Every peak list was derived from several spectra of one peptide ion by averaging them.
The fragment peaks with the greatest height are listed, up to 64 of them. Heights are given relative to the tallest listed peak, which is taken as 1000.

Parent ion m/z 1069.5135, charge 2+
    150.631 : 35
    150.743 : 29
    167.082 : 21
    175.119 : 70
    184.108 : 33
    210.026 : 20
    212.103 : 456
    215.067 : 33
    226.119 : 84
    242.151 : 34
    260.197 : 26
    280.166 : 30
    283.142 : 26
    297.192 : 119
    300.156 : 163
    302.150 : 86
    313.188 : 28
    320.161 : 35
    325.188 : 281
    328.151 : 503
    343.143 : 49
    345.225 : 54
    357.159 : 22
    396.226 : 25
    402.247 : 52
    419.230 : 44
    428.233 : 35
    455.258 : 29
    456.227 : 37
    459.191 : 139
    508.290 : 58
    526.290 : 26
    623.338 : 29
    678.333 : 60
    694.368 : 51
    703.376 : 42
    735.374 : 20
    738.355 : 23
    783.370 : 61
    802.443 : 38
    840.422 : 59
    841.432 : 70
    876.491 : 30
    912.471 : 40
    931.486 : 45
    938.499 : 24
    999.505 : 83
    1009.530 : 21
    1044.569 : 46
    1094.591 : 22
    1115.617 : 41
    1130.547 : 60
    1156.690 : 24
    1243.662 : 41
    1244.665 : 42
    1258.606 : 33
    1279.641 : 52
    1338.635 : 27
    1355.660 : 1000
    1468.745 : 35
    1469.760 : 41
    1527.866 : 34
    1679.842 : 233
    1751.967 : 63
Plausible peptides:
1. [Formyl]-GEIMPNIPQMSAFWYAVR, probability 0.99
Monoisotopic mass: 2137.0125 Da
Explained intensity: 74%
Backbone bonds with an ion: 14 of 17
From protein: Maltose/maltodextrin-binding periplasmic protein (malE, P0AEX9)
Position in protein: 353-370
Organism: Escherichia coli
Order taken from the database: G1-E2, P5-N6, A16-V17
Labelled peaks:
    150.631 : 35 unassigned
    150.743 : 29 unassigned
    167.082 : 21 unassigned
    175.119 : 70 y(1)
    184.108 : 33 internal PN-28
    210.026 : 20 unassigned
    212.103 : 456 internal PN
    215.067 : 33 b(2)
    226.119 : 84 internal PQ
    242.151 : 34 unassigned
    260.197 : 26 unassigned
    280.166 : 30 unassigned
    283.142 : 26 unassigned
    297.192 : 119 unassigned
    300.156 : 163 a(3)
    302.150 : 86 unassigned
    313.188 : 28 unassigned
    320.161 : 35 unassigned
    325.188 : 281 internal PNI
    328.151 : 503 b(3)
    343.143 : 49 internal MPN
    345.225 : 54 y(3)
    357.159 : 22 internal PQM
    396.226 : 25 unassigned
    402.247 : 52 unassigned
    419.230 : 44 unassigned
    428.233 : 35 unassigned
    455.258 : 29 unassigned
    456.227 : 37 internal IMPN
    459.191 : 139 b(4)
    508.290 : 58 y(4)
    526.290 : 26 unassigned
    623.338 : 29 unassigned
    678.333 : 60 y(11)^2
    694.368 : 51 y(5)
    703.376 : 42 unassigned
    735.374 : 20 unassigned
    738.355 : 23 unassigned
    783.370 : 61 b(7)
    802.443 : 38 unassigned
    840.422 : 59 y(14)^2
    841.432 : 70 y(6)
    876.491 : 30 unassigned
    912.471 : 40 y(7)
    931.486 : 45 unassigned
    938.499 : 24 unassigned
    999.505 : 83 y(8)
    1009.530 : 21 unassigned
    1044.569 : 46 unassigned
    1094.591 : 22 unassigned
    1115.617 : 41 unassigned
    1130.547 : 60 y(9)
    1156.690 : 24 unassigned
    1243.662 : 41 unassigned
    1244.665 : 42 unassigned
    1258.606 : 33 y(10)
    1279.641 : 52 unassigned
    1338.635 : 27 y(11)-17
    1355.660 : 1000 y(11)
    1468.745 : 35 y(12)
    1469.760 : 41 y(12)+i
    1527.866 : 34 unassigned
    1679.842 : 233 y(14)
    1751.967 : 63 unassigned

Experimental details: The sample derives from Escherichia coli. Frag. method: HCD.